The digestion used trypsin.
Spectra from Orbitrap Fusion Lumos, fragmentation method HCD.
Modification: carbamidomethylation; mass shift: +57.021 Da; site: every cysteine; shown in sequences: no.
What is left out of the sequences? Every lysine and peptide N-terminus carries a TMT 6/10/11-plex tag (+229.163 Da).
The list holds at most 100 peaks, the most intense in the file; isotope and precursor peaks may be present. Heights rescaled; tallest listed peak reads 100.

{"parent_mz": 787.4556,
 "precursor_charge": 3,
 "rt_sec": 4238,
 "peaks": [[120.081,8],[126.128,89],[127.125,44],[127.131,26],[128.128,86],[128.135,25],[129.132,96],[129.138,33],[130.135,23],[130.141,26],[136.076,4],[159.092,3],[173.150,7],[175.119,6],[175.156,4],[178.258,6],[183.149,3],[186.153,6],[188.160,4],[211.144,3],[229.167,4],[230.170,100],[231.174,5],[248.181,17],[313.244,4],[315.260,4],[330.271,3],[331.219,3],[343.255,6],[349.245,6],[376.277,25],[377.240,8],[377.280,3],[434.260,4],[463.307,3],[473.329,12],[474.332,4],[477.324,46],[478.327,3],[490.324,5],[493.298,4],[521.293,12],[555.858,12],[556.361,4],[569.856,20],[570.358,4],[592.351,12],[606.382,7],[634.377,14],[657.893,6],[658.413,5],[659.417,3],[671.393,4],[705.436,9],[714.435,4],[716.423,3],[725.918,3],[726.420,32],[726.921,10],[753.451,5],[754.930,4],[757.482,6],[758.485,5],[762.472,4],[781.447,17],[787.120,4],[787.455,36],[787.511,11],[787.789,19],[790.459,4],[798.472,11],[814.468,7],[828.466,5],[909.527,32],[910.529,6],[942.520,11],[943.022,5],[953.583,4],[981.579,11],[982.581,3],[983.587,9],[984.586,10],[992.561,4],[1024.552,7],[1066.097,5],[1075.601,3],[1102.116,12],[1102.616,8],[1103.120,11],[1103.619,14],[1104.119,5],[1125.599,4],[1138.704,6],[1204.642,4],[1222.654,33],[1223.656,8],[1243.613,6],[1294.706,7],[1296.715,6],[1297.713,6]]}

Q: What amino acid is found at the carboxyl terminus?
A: Residue: lysine (K).

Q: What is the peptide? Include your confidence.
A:
1) FGSLFKPTDGFLDTK | 99%

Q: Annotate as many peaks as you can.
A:
m/z 230.17: intact tag
m/z 129.13: tag reporter
m/z 126.13: tag reporter
m/z 128.13: tag reporter
m/z 477.32: y2
m/z 127.13: tag reporter
m/z 787.46: precursor³⁺
m/z 129.14: tag reporter
m/z 1222.65: y9
m/z 909.53: y6
m/z 726.42: b9²⁺
m/z 127.13: tag reporter
m/z 130.14: tag reporter
m/z 376.28: y1
m/z 128.14: tag reporter
m/z 130.14: tag reporter
m/z 569.86: b6²⁺
m/z 787.79: precursor³⁺ isotope
m/z 781.45: b5
m/z 634.38: b4
m/z 521.29: b3
m/z 592.35: y3
m/z 942.52: b13²⁺
m/z 726.92: b9²⁺ isotope
m/z 705.44: y4
m/z 120.08: imm(F)
m/z 1223.66: y9 isotope
m/z 377.24: b1
m/z 1024.55: y7
m/z 606.38: a4
m/z 349.25: a1
m/z 1138.70: b6
m/z 910.53: y6 isotope
m/z 753.45: a5
m/z 231.17: intact tag isotope
m/z 943.02: b13²⁺ isotope
m/z 828.47: b11²⁺
m/z 434.26: b2
m/z 754.93: b10²⁺
m/z 570.36: b6²⁺ isotope
m/z 992.56: y14²⁺
m/z 671.39: KPTD internal
m/z 1204.64: y9-H2O
m/z 493.30: a3
m/z 1125.60: y8
m/z 790.46: y10²⁺
m/z 478.33: y2 isotope
m/z 377.28: y1 isotope

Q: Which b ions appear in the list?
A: b1, b2, b3, b4, b5, b6, b9, b10, b11 and b13.